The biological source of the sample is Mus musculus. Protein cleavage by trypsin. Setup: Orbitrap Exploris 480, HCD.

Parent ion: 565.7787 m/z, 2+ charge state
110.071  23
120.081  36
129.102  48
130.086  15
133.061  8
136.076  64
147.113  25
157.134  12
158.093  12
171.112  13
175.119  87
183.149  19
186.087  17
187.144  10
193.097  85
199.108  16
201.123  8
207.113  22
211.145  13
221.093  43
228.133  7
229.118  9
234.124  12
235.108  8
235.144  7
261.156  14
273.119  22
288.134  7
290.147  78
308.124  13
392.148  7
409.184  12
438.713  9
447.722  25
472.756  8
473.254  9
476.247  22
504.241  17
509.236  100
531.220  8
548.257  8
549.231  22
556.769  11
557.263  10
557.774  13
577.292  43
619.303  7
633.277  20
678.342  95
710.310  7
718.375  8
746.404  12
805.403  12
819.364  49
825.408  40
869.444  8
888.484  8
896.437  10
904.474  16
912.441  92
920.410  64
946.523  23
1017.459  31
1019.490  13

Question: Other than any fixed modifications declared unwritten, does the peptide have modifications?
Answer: No reportable modification.

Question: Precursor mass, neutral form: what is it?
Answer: Neutral mass: 1129.543 Da; formula: (m/z − 1.00728) × 2.

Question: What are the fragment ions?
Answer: 129.102 is y1-H2O | 130.086 is y1-NH3 | 147.113 is y1 | 183.149 is a2 | 211.145 is b2 | 261.156 is y2 | 504.241 is y4 | 509.236 is y8 2+ | 531.220 is internal TWEN | 556.769 is parent-H2O 2+ | 557.263 is parent-NH3 2+ | 633.277 is y5 | 819.364 is y6 | 920.410 is y7 | 1017.459 is y8

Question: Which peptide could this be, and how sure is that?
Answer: LPTWENENK
Probability: 0.99

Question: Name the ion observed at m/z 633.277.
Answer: m/z 633.277 = y5; the last 5 residues (ENENK), charge 1+.